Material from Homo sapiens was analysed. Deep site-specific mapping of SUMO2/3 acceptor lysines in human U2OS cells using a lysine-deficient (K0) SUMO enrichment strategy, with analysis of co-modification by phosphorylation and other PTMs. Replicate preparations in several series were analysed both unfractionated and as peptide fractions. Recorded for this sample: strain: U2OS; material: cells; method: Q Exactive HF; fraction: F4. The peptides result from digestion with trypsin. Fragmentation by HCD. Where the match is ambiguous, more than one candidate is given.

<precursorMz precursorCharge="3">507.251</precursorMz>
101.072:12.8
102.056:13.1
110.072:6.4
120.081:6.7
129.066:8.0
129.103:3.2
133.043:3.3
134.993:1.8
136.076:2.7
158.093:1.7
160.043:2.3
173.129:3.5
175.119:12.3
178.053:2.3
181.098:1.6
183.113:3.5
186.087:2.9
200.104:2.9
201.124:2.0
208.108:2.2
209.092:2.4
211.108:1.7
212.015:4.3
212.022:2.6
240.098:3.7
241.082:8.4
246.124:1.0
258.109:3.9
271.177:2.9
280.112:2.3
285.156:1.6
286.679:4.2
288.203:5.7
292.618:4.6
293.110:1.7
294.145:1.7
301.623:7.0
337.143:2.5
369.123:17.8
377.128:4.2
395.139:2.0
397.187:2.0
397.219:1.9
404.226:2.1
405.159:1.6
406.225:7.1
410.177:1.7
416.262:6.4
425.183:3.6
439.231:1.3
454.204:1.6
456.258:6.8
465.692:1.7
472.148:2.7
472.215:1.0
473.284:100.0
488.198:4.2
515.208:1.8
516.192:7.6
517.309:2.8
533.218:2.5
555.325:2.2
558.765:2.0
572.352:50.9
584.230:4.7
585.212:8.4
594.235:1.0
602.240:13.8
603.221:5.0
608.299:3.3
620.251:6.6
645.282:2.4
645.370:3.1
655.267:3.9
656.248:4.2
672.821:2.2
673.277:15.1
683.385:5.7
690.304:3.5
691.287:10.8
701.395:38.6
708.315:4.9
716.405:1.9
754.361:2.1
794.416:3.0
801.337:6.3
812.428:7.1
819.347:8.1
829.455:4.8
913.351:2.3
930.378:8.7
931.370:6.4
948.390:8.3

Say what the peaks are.
| m/z | ion |
|---|---|
| 175.119 | y1 |
| 288.203 | y2 |
| 416.262 | y3 |
| 473.284 | y4 |
| 572.352 | y5 |
| 286.679 | y5^2 |
| 701.395 | y6 |
| 829.455 | y7 |
| 533.218 | b4 |
| 620.251 | b5 |
| 691.287 | b6 |
| 819.347 | b7 |
| 948.390 | b8 |
| 158.093 | y1-NH3 |
| 271.177 | y2-NH3 |
| 456.258 | y4-NH3 |
| 555.325 | y5-NH3 |
| 683.385 | y6-H2O |
| 812.428 | y7-NH3 |
| 406.225 | y7-H2O^2 |
| 208.108 | b2-H2O |
| 209.092 | b2-NH3 |
| 369.123 | b3-NH3 |
| 515.208 | b4-H2O |
| 516.192 | b4-NH3 |
| 602.240 | b5-H2O |
| 603.221 | b5-NH3 |
| 673.277 | b6-H2O |
| 801.337 | b7-H2O |
| 930.378 | b8-H2O |
| 931.370 | b8-NH3 |
| 101.072 | a1 |
| 186.087 | int(GQ) |
| 200.104 | int(AQ) |
| 240.098 | int(QE-H2O) |
| 258.109 | int(QE) |
| 285.156 | int(VGQ) |
| 377.128 | int(C(cam)FS-H2O) |
| 395.139 | int(C(cam)FS) |
| 405.159 | int(PC(cam)F) |
| 102.056 | E immonium |
| 120.081 | F immonium |
| 133.043 | C(cam) immonium |

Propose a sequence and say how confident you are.
QPC(cam)FSAQEVGQLR
Certainty: 0.99

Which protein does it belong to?
Jerky protein homolog (JRK, O75564), residues 504 to 516.

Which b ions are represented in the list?
b4, b5, b6, b7 and b8.

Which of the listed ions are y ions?
y1, y2, y3, y4, y5, y6 and y7.